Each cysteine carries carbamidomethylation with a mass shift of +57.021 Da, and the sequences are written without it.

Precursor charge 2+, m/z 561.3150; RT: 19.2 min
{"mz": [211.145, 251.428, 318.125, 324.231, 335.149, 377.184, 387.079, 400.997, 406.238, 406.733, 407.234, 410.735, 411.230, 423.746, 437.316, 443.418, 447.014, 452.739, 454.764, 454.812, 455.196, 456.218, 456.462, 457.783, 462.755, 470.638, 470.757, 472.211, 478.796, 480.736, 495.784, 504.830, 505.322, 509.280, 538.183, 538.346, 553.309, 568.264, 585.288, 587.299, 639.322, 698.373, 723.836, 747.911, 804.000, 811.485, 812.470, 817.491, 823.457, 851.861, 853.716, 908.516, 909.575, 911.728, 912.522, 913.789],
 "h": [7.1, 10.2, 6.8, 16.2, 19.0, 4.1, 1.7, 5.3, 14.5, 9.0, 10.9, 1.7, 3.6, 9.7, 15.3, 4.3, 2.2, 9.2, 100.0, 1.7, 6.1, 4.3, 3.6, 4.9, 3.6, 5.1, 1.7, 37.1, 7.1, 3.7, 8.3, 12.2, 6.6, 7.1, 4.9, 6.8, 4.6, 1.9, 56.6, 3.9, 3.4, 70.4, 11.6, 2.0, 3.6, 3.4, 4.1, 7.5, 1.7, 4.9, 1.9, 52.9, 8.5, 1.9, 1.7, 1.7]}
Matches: {"NVPLLIHCR": 0.99}
Modified residues: only the fixed ones; Calculated mass: 1120.6175 Da; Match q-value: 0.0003
Peaks accounted for: internal PL 211.15 | y2-NH3 318.13 | internal PLL 324.23 | y2 335.15 | y6²⁺ 406.24 | b4-NH3 407.23 | internal PLLI 437.32 | y7²⁺ 454.76 | y3 472.21 | y8-NH3²⁺ 495.78 | y4-NH3 568.26 | y4 585.29 | y5 698.37 | y7 908.52

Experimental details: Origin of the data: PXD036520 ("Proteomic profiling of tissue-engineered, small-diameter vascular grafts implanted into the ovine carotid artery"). Species: Ovis aries. Proteolysis: trypsin. Data were collected on timsTOF Pro.